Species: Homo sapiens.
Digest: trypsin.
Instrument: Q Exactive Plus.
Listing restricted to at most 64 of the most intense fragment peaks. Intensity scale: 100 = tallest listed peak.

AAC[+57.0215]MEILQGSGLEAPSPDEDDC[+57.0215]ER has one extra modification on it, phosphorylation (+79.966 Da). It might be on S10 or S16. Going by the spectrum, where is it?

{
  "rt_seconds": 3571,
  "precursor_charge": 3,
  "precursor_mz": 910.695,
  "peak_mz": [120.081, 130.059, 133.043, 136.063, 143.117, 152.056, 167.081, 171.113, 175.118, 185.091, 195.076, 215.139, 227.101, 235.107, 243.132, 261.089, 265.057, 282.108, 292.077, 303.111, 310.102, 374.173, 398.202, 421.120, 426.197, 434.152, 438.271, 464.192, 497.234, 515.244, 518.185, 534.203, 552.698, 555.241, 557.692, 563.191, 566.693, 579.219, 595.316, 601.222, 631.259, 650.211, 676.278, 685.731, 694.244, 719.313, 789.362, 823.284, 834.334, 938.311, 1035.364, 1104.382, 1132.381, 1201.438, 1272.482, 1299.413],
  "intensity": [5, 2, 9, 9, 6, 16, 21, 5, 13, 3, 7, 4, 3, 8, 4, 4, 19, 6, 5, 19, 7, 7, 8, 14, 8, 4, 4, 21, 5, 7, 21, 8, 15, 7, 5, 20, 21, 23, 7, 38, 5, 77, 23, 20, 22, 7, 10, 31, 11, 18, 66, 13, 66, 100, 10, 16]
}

Modification site S16, peptide AAC[+57.0215]MEILQGSGLEAPS[+79.9663]PDEDDC[+57.0215]ER. Putting the modification on S16 matches y10^2 at 650.211, y11^2 at 685.731 and y10 at 1299.413; putting it on S10 does not.

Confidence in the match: confident, 99%
Assignments: 175.118 [y1 +R], 464.192 [y3 +C[+57.0215]E], 579.219 [y4 +D], 694.244 [y5 +D], 823.284 [y6 +E], 938.311 [y7 +D], 1035.364 [y8 +P], 518.185 [y8^2], 1299.413 [y10 +PS[+79.9663]], 650.211 [y10^2], 685.731 [y11^2 +A], 303.111 [b3 +AAC[+57.0215]], 434.152 [b4 +M], 563.191 [b5 +E], 676.278 [b6 +I], 789.362 [b7 +L], 1104.382 [y9-98], 552.698 [y9-98^2], 1201.438 [y10-98], 601.222 [y10-98^2], 1272.482 [y11-98], 143.117 [int. GL-28], 171.113 [int. GL], 215.139 [int. EI-28], 243.132 [int. EI], 261.089 [int. ME], 265.057 [int. PS[+79.9663]], 292.077 [int. C[+57.0215]M], 374.173 [int. MEI], 421.120 [int. C[+57.0215]ME], 534.203 [int. C[+57.0215]MEI], 133.043 [immonium C(cam)]